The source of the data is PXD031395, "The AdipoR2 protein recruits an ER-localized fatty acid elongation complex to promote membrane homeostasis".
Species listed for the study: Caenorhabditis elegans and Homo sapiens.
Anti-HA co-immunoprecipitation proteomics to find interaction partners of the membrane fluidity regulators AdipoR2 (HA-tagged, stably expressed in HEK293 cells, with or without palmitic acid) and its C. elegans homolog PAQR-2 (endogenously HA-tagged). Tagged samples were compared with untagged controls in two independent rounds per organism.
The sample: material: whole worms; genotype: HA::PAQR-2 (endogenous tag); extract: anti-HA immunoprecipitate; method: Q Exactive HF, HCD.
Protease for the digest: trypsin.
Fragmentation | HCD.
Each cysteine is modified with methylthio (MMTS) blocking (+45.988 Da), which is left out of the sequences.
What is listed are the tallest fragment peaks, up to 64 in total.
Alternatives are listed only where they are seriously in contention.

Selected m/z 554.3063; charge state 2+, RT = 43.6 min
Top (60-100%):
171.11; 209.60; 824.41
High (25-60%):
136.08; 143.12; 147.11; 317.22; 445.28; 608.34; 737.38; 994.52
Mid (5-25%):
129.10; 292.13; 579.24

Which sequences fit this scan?
* LGLSEYQAVK (prob. 0.99)

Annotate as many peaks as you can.
129.10 is y1-H2O, 136.08 is immonium Y, 143.12 is a2, 147.11 is y1, 171.11 is b2, 292.13 is internal YQ, 317.22 is y3, 445.28 is y4, 608.34 is y5, 737.38 is y6, 824.41 is y7, 994.52 is y9

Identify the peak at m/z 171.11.
Ion: b2. m/z: 171.11. Corresponds to the first 2 residues (LG), charge 1+.

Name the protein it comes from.
arginine kinase (CELE_F32B5.1, O01854, Caenorhabditis elegans), residues 401 to 410; number of other genes with the same peptide: 1.